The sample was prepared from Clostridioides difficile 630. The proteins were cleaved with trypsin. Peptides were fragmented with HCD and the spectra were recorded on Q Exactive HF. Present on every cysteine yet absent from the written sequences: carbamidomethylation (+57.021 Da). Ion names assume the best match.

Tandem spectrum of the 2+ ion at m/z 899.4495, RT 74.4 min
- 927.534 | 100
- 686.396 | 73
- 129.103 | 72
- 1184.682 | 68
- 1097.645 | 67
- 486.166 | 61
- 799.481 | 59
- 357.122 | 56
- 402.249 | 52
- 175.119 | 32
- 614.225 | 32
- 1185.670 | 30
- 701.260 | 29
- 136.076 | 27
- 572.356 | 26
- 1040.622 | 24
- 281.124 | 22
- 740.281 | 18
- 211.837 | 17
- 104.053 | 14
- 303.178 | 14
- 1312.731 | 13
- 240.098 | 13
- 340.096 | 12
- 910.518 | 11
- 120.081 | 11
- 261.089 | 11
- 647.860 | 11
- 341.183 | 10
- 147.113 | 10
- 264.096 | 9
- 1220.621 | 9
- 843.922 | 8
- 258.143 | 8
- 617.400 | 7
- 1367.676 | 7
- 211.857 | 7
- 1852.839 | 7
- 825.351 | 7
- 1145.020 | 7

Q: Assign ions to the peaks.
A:
y1 175.119
y2 303.178
y3 402.249
y5 572.356
y6 686.396
y7 799.481
y8 927.534
y9 1040.622
y10 1097.645
y11 1184.682
y12 1312.731
b3 357.122
b4 486.166
b5 614.225
b6 701.260
y8-NH3 910.518
y12-H2O(2+) 647.860
b3-NH3 340.096
internal SGI 258.143
internal ME 261.089
immonium M 104.053

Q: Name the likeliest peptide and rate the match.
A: [-17.0265]-QNMEQSGIQINGIVQR
Confidence in the match: 0.99
Runners-up: none

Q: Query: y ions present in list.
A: y1, y2, y3, y5, y6, y7, y8, y9, y10, y11 and y12.

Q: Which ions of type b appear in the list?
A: b3, b4, b5 and b6.

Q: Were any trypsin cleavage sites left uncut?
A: No missed cleavages.

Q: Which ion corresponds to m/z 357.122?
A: m/z 357.122, ion b3, the first 3 residues (QNM), charge 1+.